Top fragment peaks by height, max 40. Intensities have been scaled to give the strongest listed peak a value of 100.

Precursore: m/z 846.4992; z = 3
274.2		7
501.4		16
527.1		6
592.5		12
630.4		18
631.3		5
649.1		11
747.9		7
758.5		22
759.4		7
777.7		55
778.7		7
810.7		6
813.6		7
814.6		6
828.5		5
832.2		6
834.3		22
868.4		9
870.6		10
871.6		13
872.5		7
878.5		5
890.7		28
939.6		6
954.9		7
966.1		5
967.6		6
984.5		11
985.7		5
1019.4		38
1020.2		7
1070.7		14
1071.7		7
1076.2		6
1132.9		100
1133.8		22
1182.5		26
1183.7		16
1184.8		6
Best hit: (tmt)-VNISNISIIIQELLQENIVR (99%)
Modified residues: a TMT 6/10/11-plex tag on the N-terminus; Formula: C110[13C]4H198N29[15N]O34; Error: -1.3 ppm; Intensity explained: 78%; Bond coverage: 12 of 19; Protein's organism: Homo sapiens; Residues the ladder does not order: V1-I6, S7-I8, Q11-E12
Assignments: 274.2 -> y2; 501.4 -> y4; 592.5 -> b9^2; 630.4 -> y5; 631.3 -> y5 isotope; 649.1 -> b10^2; 758.5 -> y6; 759.4 -> y6 isotope; 777.7 -> b12^2; 834.3 -> b13^2; 870.6 -> b6; 871.6 -> y7; 872.5 -> y7 isotope; 890.7 -> b14^2; 954.9 -> b15^2; 967.6 -> y8-NH3; 984.5 -> y8; 985.7 -> y8 isotope; 1019.4 -> b16^2; 1070.7 -> b8; 1071.7 -> b8 isotope; 1076.2 -> b17^2; 1132.9 -> b18^2; 1182.5 -> b19^2

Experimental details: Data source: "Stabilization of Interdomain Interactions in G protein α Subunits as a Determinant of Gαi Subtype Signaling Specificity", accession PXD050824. Species of origin: Homo sapiens. The digest was prepared with trypsin. The instrument in this experiment was Orbitrap Fusion; ions were fragmented by CID. Fragment tolerance: 0.5 m/z.